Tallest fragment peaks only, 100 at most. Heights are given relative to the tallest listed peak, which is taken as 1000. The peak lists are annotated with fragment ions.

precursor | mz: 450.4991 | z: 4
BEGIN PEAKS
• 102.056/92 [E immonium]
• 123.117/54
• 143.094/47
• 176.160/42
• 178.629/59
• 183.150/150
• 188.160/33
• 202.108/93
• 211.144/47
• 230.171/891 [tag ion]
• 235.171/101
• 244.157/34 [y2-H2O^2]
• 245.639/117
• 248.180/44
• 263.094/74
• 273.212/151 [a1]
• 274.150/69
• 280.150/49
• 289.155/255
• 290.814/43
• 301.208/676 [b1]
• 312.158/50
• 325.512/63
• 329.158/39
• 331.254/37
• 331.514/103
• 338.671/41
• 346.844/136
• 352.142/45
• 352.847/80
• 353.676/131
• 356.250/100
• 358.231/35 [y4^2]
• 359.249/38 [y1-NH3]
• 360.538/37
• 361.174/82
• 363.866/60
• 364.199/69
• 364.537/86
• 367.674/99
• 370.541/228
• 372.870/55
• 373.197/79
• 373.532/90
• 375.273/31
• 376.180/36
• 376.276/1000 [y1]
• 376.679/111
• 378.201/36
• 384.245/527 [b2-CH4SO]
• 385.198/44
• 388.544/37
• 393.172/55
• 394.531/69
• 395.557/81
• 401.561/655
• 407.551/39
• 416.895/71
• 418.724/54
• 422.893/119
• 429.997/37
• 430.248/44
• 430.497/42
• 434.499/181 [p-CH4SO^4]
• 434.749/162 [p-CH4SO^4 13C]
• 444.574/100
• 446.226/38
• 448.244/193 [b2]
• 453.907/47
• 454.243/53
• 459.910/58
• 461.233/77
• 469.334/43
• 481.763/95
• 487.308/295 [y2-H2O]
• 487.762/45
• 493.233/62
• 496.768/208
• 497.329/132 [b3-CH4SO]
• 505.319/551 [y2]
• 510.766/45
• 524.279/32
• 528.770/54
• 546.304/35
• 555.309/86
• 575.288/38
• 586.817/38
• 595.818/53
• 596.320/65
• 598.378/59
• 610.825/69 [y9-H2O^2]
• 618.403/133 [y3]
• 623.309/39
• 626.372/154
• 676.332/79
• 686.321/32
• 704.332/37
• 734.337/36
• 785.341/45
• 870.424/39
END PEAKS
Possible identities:
#1 (+229.16)-AM(+15.99)LESIGVPLEK(+229.16) and a calcium ion in place of two protons (+37.947 Da), position not fixed by the fragments (90%)
Protein: Tyrosine--tRNA ligase, cytoplasmic (Yars1, Q91WQ3)
Position in protein: 103-114
Organism: Mus musculus
Neutral mass: 1797.967 Da

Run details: Species sampled: Mus musculus. Recorded for this sample: strain: C57BL/6 background; material: tibialis anterior muscle; health: mixed: healthy and Duchenne muscular dystrophy models; time: 16 weeks of age; multiplexed genotypes: wild type, mdx, mdx52 (3 mice each); fraction: IEF fraction 55. The peptides result from digestion with trypsin. Fragment spectra were generated by HCD and measured on Q Exactive.